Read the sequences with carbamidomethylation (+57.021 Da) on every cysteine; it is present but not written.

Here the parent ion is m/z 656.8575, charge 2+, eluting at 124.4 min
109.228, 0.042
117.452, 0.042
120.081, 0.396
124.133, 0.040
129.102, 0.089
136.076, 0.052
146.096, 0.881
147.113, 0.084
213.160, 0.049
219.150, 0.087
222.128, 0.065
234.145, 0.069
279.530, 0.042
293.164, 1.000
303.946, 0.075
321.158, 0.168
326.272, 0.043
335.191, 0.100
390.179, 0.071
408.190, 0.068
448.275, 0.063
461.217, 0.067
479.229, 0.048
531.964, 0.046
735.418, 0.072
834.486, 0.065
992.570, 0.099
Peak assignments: y1 +K at 147.113; y2 +S at 234.145; y3 +T at 335.191; y4 +L at 448.275; y7 +STV at 735.418; y8 +V at 834.486; y10 +SA at 992.570; b2 +[Delta:H(2)C(2)]-FF at 321.158; b3 +S at 408.190; b4 +A at 479.229; y1-H2O at 129.102; b3-H2O at 390.179; b4-H2O at 461.217; a1 at 146.096; a2 at 293.164; internal VL at 213.160; Imm-F at 120.081
Possible peptides:
  [Delta:H(2)C(2)]-FFSAVSTVLTSK	0.90
Calculated monoisotopic mass: 1311.7075 Da | Error: -5.3 ppm | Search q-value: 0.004

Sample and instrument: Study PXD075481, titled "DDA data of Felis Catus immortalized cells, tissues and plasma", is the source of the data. The sample derives from Felis catus. The sample: material: brain tissue; health: healthy. The proteins underwent trypsin digestion. How were the spectra acquired? On Q Exactive HF, using HCD.